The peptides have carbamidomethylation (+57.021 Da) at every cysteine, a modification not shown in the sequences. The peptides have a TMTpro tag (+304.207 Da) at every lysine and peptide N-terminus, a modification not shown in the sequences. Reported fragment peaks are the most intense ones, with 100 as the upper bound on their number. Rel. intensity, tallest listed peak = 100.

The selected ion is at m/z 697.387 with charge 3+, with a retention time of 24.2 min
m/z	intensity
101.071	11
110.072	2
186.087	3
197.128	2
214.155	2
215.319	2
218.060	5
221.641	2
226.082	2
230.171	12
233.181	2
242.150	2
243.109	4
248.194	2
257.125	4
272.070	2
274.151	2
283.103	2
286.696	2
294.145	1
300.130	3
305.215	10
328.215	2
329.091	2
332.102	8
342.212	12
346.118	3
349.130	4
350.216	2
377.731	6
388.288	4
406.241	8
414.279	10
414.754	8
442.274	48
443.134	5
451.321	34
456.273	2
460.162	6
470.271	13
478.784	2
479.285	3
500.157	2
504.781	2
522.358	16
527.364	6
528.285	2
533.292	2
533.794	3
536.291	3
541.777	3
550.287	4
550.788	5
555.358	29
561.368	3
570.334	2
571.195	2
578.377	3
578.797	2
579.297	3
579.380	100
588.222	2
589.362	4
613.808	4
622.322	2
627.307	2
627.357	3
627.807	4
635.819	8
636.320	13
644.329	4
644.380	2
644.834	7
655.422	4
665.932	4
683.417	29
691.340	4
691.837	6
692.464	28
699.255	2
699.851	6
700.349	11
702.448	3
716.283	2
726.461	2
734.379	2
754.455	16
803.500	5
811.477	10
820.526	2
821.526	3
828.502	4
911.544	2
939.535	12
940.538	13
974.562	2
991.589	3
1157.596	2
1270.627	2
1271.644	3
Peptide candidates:
* HIQAGQCGNQIGAK | 50%
* HLQAGQCGNQIGAK | 50%
Precursor neutral mass: 2089.139 Da
Assigned peaks (top candidate): immonium Q 101.071, immonium H 110.072, internal GQ 186.087, internal IQ-CO 214.155, internal CG 218.060, b(1)^2+ 221.641, internal IQ 242.150, internal NQ 243.109, internal QAG 257.125, internal GNQ 300.130, tag ion 305.215, internal CGN 332.102, b(3)^2+ 342.212, internal GQC 346.118, b(4)^2+ 377.731, b(5)^2+ 406.241, a(1) 414.279, b(1) 442.274, y(1) 451.321, internal QCGN 460.162, b(6)^2+ 470.271, y(2) 522.358, a(2) 527.364, b(7)-NH3^2+ 541.777, b(7)^2+ 550.287, b(7)^2+ isotope 550.788, b(2) 555.358, y(3)-H2O 561.368, b(8)^2+ 578.797, y(3) 579.380, b(9)-NH3^2+ 627.307, b(9)^2+ 635.819, a(3) 655.422, b(3) 683.417, b(10)-NH3^2+ 691.340, b(10)-NH3^2+ isotope 691.837, y(4) 692.464, b(10)^2+ 699.851, a(4) 726.461, b(4) 754.455, y(5)-NH3 803.500, b(5) 811.477, y(5) 820.526, a(6) 911.544, b(6) 939.535, b(6) isotope 940.538, y(7)-NH3 974.562, y(7) 991.589, b(9) 1270.627

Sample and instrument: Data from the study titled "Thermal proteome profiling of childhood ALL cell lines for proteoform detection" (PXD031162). Source species: Homo sapiens. Sample details: material: cells; health: childhood B cell precursor acute lymphoblastic leukemia; extract: soluble protein after heat treatment; fraction: 57. Protein digestion was performed with trypsin. Spectra from Q Exactive HF, fragmentation method HCD.